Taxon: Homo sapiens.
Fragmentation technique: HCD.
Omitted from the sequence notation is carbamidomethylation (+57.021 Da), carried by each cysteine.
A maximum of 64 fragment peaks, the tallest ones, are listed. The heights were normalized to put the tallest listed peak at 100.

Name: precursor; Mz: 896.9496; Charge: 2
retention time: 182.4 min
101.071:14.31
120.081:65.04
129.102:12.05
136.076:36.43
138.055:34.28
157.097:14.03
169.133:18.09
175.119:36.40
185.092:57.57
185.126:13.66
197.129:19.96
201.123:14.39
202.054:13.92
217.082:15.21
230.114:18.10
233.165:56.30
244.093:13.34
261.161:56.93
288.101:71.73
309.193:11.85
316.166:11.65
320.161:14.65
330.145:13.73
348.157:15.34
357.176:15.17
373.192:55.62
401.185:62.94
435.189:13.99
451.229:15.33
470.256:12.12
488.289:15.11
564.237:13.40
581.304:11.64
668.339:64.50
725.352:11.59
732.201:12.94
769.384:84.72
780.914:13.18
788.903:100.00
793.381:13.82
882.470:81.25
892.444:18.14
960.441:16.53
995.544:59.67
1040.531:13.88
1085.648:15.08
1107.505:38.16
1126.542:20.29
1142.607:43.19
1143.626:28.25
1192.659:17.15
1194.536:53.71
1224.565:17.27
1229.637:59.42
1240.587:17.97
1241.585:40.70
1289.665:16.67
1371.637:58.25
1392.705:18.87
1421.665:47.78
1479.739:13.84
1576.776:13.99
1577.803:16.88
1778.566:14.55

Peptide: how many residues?
Number of residues: 16.

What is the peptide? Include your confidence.
SEPSYSFLLTSFTTGR, probability 0.99

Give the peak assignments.
788.903: y14^2+, 769.384: y7, 882.470: y8, 120.081: F immonium, 668.339: y6, 995.544: y9, 1229.637: y11, 1142.607: y10, 136.076: Y immonium, 175.119: y1, 1392.705: y12, 348.157: int PSY, 217.082: b2, 435.189: int PSYS, 1576.776: y14, 1479.739: y13, 330.145: int PSY-18, 564.237: b5, 316.166: y3-17, 581.304: y5